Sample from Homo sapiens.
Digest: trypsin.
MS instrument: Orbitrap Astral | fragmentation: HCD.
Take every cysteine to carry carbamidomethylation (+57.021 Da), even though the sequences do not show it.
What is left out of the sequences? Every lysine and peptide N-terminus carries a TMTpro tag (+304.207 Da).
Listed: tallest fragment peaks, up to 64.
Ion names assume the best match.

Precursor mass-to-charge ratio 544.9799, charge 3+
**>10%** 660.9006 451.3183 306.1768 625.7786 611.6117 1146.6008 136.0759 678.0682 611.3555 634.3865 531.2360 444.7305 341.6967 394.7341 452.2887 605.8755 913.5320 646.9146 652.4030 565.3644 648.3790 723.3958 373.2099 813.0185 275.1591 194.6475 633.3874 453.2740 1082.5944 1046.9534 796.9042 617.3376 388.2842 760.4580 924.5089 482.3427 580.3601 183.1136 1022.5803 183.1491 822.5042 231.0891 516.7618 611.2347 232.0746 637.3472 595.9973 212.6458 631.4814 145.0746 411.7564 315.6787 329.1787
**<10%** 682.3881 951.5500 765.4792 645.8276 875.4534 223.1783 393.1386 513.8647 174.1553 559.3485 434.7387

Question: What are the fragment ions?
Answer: 451.3183: y1 +K, 611.3555: y2 +C, 306.1768: y2++, 682.3881: y3 +A, 341.6967: y3++, 452.2887: b1 +F, 565.3644: b2 +I, 652.4030: b3 +S, 765.4792: b4 +L, 822.5042: b5 +G, 951.5500: b6 +E, 1022.5803: b7 +A, 634.3865: b3-H2O

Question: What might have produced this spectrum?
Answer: FISLGEACK
Assignment confidence: 0.99